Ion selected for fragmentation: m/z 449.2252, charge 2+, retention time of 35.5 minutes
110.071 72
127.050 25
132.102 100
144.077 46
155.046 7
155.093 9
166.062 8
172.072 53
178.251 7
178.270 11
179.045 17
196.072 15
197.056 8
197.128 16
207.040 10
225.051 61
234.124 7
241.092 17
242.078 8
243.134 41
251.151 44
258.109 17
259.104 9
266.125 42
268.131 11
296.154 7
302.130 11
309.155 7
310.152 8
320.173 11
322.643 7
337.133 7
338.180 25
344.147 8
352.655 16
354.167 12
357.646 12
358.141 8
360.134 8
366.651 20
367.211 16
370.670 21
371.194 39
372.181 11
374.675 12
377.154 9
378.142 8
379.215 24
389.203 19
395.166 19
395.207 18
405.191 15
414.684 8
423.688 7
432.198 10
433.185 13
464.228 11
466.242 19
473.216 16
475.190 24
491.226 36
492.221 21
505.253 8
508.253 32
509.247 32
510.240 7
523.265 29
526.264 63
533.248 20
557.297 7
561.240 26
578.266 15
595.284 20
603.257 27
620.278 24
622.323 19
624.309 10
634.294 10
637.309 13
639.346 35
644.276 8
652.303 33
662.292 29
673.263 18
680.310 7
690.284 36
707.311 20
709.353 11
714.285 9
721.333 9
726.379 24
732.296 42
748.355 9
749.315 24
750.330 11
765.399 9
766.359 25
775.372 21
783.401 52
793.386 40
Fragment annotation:
110.071,imm. H
132.102,y1
144.077,a2
155.046,b2-17
172.072,b2
241.092,b3-18
242.078,b3-17
243.134,y2-18
251.151,int. LH
258.109,int. QE
259.104,b3
266.125,int. HQ
310.152,b6-18^2
320.173,y5^2
338.180,int. SLH
371.194,y3-18
374.675,b7-18^2
389.203,y3
395.166,int. HQE
395.207,int. GSLH
466.242,int. SLHQ
492.221,b5-17
508.253,y4-18
509.247,b5
526.264,y4
620.278,b6-17
622.323,y5-17
637.309,b6
639.346,y5
709.353,y6-17
726.379,y6
749.315,b7-17
783.401,y7
Putative peptide: NGSLHQEL, 99%
PTMs: none | Theoretical neutral mass: 896.4352 Da

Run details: In terms of species, the sample is from Homo sapiens. Sample conditions: clinical group: acute myeloid leukemia; extract: HLA-bound peptides (immunoprecipitation). These peptides were analyzed without prior protease digestion. Fragmentation by HCD.